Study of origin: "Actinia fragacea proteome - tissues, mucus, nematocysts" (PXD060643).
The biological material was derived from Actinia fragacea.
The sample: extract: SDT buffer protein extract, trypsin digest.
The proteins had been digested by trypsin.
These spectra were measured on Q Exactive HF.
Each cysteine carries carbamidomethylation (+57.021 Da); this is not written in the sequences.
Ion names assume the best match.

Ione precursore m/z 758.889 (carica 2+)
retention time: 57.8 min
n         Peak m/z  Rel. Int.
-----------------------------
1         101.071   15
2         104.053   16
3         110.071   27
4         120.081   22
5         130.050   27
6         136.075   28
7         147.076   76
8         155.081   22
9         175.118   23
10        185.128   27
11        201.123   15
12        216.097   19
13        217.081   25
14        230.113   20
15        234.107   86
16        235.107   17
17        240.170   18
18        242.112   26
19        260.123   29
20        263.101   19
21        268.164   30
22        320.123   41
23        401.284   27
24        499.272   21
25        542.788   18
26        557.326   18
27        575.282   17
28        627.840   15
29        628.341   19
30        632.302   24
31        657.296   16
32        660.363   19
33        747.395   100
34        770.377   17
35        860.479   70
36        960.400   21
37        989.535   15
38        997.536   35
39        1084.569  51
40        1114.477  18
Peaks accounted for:
mz,ion
175.118,y1
401.284,y3
660.363,y6
747.395,y7
860.479,y8
997.536,y9
499.272,y9^2
1084.569,y10
542.788,y10^2
627.840,y12^2
263.101,b2
320.123,b3
657.296,b6
770.377,b7
235.107,a2
201.123,int. LS
110.071,imm. H
120.081,imm. F
628.341,y12^2 13C
Candidate sequences:
1) DFGLSHLSSGDLLR (0.99)
Modified residues: none
Calculated mass: 1515.7682 Da
Share of listed intensity explained: 50%
Bonds covered: 9 of 13
Neutral mass: 1515.763 Da